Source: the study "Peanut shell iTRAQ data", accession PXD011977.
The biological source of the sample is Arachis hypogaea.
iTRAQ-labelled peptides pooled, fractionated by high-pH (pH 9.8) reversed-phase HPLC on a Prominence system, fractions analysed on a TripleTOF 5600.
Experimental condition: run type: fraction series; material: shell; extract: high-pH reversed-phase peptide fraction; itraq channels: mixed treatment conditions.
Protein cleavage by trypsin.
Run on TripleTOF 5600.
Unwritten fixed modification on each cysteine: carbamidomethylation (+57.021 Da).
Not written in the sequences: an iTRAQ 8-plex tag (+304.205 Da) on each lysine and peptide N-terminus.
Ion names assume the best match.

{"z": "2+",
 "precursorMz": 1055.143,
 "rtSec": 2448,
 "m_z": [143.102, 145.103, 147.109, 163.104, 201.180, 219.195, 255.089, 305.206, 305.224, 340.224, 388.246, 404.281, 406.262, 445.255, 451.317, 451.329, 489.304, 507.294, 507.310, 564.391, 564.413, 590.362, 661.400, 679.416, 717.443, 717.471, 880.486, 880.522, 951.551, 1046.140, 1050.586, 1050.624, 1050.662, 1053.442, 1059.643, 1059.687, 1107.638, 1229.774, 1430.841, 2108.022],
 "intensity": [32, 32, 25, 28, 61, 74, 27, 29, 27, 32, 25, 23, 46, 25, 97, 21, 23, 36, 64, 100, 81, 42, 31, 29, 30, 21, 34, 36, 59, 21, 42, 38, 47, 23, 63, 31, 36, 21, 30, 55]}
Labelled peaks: 451.32 y1 +K, 564.41 y2 +I, 679.42 y3 +D, 1059.69 y7, 1229.77 y9 +AV, 406.26 b1 +T, 507.31 b2 +T, 717.44 b4 +PI, 880.52 b5 +Y, 951.55 b6 +A, 1050.62 b7 +V, 1107.64 b8 +G, 1430.84 b11 +PLI, 489.30 b2-H2O, 1046.14 prec-H2O++
Suggested sequence: TTPIYAVGPLIDIK
P(correct): 0.99
Elemental formula: C85[13C]14H165N21[15N]2O26; Calculated monoisotopic mass: 2108.2707 Da; Explained intensity: 40%; Order taken from the database: P3-I4, P9-I11